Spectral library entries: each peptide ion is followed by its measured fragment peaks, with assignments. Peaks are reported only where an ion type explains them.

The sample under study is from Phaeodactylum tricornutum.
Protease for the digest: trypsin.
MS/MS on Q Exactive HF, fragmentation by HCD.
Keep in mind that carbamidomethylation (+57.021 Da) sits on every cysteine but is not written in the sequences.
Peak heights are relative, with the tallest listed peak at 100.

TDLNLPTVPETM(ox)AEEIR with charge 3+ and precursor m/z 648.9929
102.056[41] "immonium E"
175.119[87] "y1"
217.082[20] "b2"
288.203[42] "y2"
312.155[14] "b3-18"
330.164[13] "b3"
426.199[13] "b4-18"
444.210[30] "b4"
546.260[14] "y9(2+)"
546.757[16] "y9(2+)+i"
557.297[18] "b5"
617.324[43] "y5"
700.361[12] "y6-64"
801.410[55] "y7-64"
865.408[16] "y7"
930.453[13] "y8-64"
994.446[13] "y8"
1027.508[100] "y9-64"
1091.503[48] "y9"
ID confidence: very strong

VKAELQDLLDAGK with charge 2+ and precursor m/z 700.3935
102.055[7] "immonium E"
129.102[100] "y1-18"
130.086[12] "y1-17"
147.113[21] "y1"
186.123[14] "y2-18"
204.135[12] "y2"
228.170[16] "b2"
258.145[4] "y3-17"
275.170[12] "y3"
373.168[4] "y4-17"
390.199[6] "y4"
486.261[4] "y5-17"
503.284[4] "y5"
590.315[5] "b11-17(2+)"
627.353[6] "b12(2+)"
1172.607[5] "y11"
ID confidence: very strong

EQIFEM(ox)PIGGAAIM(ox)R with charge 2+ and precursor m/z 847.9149
102.055[6] "a1"
120.081[15] "immonium F"
175.119[9] "y1"
240.097[33] "b2-18"
241.078[7] "b2-17"
258.108[69] "b2"
258.157[3] "y2-64"
322.153[4] "y2"
325.186[18] "internal-PIGG"
353.181[33] "b3-18"
371.192[16] "b3"
371.240[2] "y3-64"
390.201[9] "internal-IFE"
406.140[8] "internal-FEM(ox)-18"
424.153[17] "internal-FEM(ox)"
435.238[2] "y3"
442.275[5] "y4-64"
451.250[2] "y9(2+)"
467.260[4] "internal-PIGGAA"
500.250[8] "b4-18"
506.272[2] "y4"
513.313[2] "y5-64"
518.259[2] "b4"
537.238[3] "internal-IFEM(ox)"
570.338[7] "y6-64"
627.355[25] "y7-64"
634.333[5] "y6"
691.354[21] "y7"
740.441[5] "y8-64"
804.434[4] "y8"
837.493[100] "y9-64"
901.490[47] "y9"
984.530[18] "y10-64"
1048.521[5] "y10"
1113.568[15] "y11-64"
1177.559[3] "y11"
1260.635[18] "y12-64"
1324.634[2] "y12"
ID confidence: very strong

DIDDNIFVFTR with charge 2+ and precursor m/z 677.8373
120.081[14] "immonium F"
158.092[3] "y1-17"
175.119[17] "y1"
201.124[100] "a2"
219.150[2] "internal-FV-28"
229.119[15] "b2"
231.062[5] "internal-DD"
247.145[5] "internal-FV"
259.140[7] "y2-17"
276.166[7] "y2"
343.162[2] "internal-DNI"
344.147[5] "b3"
345.105[11] "internal-DDN"
406.209[8] "y3-17"
423.235[18] "y3"
458.190[5] "internal-IDDN"
522.307[14] "y4"
573.216[4] "b5"
669.374[41] "y5"
686.303[3] "b6"
782.457[12] "y6"
896.495[15] "y7"
1011.528[8] "y8"
1109.533[5] "y9-17"
1126.556[27] "y9"
ID confidence: very strong